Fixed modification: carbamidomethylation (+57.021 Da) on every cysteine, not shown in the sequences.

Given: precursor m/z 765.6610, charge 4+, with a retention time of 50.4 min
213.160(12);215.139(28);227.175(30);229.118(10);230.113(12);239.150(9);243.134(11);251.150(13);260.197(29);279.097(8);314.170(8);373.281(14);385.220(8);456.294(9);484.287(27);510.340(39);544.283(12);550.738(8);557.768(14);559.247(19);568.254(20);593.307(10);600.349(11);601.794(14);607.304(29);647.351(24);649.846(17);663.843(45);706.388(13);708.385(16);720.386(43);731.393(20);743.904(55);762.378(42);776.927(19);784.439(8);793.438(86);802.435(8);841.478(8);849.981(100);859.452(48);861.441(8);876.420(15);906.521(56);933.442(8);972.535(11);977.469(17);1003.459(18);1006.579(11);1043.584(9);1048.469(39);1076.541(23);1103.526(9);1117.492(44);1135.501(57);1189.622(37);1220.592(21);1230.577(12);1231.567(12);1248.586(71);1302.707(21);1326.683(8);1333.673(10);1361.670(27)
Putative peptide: VREVYDNGDSLIIVATDRISAFDHILK (prob. 0.99)
PTMs: none
Formula: C136H219N37O43
Mass error: +2.0 ppm
Explained intensity: 69%
Bonds covered: 18 of 26
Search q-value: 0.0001
Measured neutral mass: 3058.615 Da
Order not fixed by the main ion series: V1-E3, T16-D17, I19-D23, L26-K27
Explained peaks:
260.197  y2
373.281  y3
510.340  y4
1043.584  y9
600.349  y10++
708.385  y12++
743.904  y13++
793.438  y14++
849.981  y15++
906.521  y16++
1006.579  y18++
859.452  y23+++
385.220  b3
484.287  b4
647.351  b5
762.378  b6
876.420  b7
933.442  b8
1048.469  b9
1135.501  b10
568.254  b10++
1248.586  b11
1361.670  b12
784.439  y14-H2O++
239.150  b2-NH3
1117.492  b10-H2O
559.247  b10-H2O++
1230.577  b11-H2O
1231.567  b11-NH3
456.294  a4
1220.592  a11
1333.673  a12
213.160  internal IV
227.175  internal LI
229.118  internal EV
251.150  internal HI
279.097  internal YD

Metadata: Source species: Roseburia intestinalis L1-82. Sample details: strain: L1-82; genome: PRJNA30005; medium: YCFA with 0.5% glucose; time: mid-exponential phase. The peptides result from digestion with trypsin. Spectra from Q Exactive, fragmentation method HCD.